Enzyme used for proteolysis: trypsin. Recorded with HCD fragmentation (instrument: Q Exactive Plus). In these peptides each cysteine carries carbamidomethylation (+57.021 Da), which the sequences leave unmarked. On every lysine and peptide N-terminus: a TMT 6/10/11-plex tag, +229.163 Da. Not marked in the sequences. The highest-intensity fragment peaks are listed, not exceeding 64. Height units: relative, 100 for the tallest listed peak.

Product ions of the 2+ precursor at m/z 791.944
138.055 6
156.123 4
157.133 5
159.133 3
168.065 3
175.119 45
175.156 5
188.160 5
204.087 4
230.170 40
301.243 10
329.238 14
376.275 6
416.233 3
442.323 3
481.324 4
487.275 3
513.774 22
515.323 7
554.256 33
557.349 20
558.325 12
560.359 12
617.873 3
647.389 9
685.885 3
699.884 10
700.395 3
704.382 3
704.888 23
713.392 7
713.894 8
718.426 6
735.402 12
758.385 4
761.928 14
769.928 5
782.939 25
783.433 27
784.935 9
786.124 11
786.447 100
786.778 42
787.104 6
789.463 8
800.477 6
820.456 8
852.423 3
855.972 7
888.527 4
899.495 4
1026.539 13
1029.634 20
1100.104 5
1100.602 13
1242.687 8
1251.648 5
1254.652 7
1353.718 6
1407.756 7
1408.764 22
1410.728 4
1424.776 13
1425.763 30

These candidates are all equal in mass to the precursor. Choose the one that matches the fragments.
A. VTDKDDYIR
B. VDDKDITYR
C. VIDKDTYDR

Chosen: C (VIDKDTYDR). Looking at matched b and y ions, we get 5 for A, 5 for B and 12 for C.

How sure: fairly high
What each peak is:
* 175.119 = y1
* 230.170 = intact tag
* 301.243 = a1
* 329.238 = b1
* 442.323 = b2
* 513.774 = y6^2
* 515.323 = b5^2
* 554.256 = y4
* 557.349 = b3
* 704.888 = b8^2
* 782.939 = p-H2O^2
* 783.433 = p-NH3^2
* 1026.539 = y6
* 1029.634 = b5
* 1254.652 = y8
* 1408.764 = b8